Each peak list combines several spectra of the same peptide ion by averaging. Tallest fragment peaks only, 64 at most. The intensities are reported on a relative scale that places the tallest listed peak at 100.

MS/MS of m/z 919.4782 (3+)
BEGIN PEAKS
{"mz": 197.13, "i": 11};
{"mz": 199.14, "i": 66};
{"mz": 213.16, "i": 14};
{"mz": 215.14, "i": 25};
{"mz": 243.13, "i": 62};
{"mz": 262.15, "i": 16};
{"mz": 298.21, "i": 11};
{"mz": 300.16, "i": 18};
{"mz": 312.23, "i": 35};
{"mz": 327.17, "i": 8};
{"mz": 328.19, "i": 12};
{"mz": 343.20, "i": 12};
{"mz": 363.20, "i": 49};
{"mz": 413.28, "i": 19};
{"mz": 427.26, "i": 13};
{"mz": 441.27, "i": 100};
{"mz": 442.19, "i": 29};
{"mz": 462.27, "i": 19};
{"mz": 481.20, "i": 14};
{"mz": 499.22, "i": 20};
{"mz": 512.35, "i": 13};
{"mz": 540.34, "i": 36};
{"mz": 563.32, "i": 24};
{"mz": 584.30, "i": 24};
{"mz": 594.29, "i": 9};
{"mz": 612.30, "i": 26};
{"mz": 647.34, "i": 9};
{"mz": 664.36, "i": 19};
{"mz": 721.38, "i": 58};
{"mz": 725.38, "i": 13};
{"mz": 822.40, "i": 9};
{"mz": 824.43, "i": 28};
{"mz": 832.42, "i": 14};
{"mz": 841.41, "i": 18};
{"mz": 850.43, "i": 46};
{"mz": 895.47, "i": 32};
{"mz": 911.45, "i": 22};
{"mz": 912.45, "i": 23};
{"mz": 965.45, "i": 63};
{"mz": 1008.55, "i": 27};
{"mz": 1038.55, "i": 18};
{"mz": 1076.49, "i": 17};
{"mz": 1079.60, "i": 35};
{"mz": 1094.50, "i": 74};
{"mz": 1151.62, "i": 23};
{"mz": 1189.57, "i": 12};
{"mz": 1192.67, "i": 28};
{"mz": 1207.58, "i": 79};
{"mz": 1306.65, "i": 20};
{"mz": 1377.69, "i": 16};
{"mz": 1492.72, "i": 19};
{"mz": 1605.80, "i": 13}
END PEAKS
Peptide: VVLEVPASADGILDAVLEDEGTTVTSR
Reliability: near certain, 99%
PTMs: none; Bond coverage: 19 of 26; Protein match: Dihydrolipoyllysine-residue succinyltransferase component of 2-oxoglutarate dehydrogenase complex (sucB, P0AFG6); Position in protein: 45-71
Peak annotations:
ion	m/z
internal VP	197.13
b2	199.14
internal VL	213.16
internal LE-28	215.14
internal LE	243.13
y2	262.15
internal LDA	300.16
b3	312.23
internal PASA	327.17
y3	363.20
a4	413.28
b4	441.27
internal PASAD	442.19
y4	462.27
internal PASADG	499.22
a5	512.35
b5	540.34
y5	563.32
y6	664.36
y7	721.38
y8-18	832.42
y8	850.43
y9	965.45
b11	1038.55
y10-18	1076.49
y10	1094.50
y11-18	1189.57
y11	1207.58
y12	1306.65
y13	1377.69
y14	1492.72
y15	1605.80

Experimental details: This one is from Escherichia coli. Note that fragmentation was by HCD.